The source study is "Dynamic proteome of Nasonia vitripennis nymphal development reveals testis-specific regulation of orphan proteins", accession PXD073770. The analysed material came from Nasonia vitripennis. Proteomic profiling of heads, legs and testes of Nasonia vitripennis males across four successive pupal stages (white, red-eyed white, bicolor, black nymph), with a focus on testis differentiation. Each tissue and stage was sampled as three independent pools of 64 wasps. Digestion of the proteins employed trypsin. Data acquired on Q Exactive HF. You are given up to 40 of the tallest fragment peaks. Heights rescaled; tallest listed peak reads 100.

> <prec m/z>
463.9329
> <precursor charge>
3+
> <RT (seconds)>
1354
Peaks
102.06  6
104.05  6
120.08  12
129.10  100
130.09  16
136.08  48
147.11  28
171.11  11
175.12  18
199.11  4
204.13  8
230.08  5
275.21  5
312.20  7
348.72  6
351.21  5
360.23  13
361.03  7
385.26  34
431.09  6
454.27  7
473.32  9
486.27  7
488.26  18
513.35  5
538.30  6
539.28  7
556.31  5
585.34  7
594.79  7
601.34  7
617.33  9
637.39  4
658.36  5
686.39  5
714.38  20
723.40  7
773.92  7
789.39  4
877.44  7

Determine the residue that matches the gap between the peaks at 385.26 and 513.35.
Here the gap is 128.09, a match for lysine (K) with its residue mass of 128.09.

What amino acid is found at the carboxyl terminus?
The residue is arginine (R).

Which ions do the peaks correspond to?
y1 = 175.12, y3 = 385.26, y4 = 513.35, b4 = 486.27, b5 = 585.34, b6 = 714.38, b7 = 877.44, b2-NH3++ = 120.08, a6 = 686.39, imm E = 102.06, imm Y = 136.08

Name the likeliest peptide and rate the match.
1. VRTEVEYKPIR (99%)

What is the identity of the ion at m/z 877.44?
m/z 877.44 corresponds to b7, i.e. the first 7 residues (VRTEVEY), charge 1+.

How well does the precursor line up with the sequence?
The computed m/z is 463.9331; the error is therefore -0.5 ppm.

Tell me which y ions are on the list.
y1, y3 and y4.